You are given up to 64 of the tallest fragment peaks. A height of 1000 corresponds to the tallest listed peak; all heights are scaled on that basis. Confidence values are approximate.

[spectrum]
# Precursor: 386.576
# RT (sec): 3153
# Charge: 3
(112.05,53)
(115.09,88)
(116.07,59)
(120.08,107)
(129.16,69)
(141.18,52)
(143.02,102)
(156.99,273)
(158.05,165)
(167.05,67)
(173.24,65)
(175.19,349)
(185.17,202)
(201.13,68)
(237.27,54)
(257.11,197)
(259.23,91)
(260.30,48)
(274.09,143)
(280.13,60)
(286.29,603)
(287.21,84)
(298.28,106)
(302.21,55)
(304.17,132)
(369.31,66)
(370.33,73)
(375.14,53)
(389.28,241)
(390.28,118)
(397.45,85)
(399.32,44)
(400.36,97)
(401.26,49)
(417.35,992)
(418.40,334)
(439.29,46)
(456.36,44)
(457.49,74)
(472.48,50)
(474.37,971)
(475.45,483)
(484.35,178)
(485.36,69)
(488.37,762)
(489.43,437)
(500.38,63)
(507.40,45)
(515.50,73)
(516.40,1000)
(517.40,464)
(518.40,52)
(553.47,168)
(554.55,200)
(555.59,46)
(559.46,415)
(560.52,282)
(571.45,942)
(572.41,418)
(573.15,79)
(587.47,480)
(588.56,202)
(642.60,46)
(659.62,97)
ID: RFLVAPSLVR, probability 99%
PTMs: none | Cleavages seen: 6 of 9 | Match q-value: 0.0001 | Observed mass: 1156.706 Da | Order not fixed by the main ion series: R1-F2, S7-V9
Peak labels: 516.40 [b(4)] | 417.35 [b(3)] | 474.37 [y(4)] | 571.45 [y(5)] | 286.29 [y(5)^2] | 587.47 [b(5)] | 517.40 [b(4) 13C] | 572.41 [y(5) 13C] | 175.19 [y(1)] | 418.40 [b(3) 13C] | 389.28 [a(3)] | 588.56 [b(5) 13C] | 304.17 [b(2)] | 120.08 [F immonium] | 400.36 [b(3)-17] | 370.33 [y(3)-17] | 129.16 [a(1)] | 369.31 [y(3)-18] | 642.60 [y(6)] | 399.32 [b(3)-18] | 456.36 [y(4)-18]

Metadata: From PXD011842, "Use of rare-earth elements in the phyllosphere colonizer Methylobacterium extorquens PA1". The sample is from Methylorubrum extorquens PA1. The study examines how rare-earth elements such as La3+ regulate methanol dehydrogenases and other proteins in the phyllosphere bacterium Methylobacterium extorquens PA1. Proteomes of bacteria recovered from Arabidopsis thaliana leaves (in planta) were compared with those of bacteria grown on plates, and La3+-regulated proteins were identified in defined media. The sample: strain: PA1; material: bacterial cells. Cleavage enzyme: trypsin. Fragmentation was carried out by HCD, with Orbitrap Fusion as the instrument. Fragment tolerance: 0.5 m/z.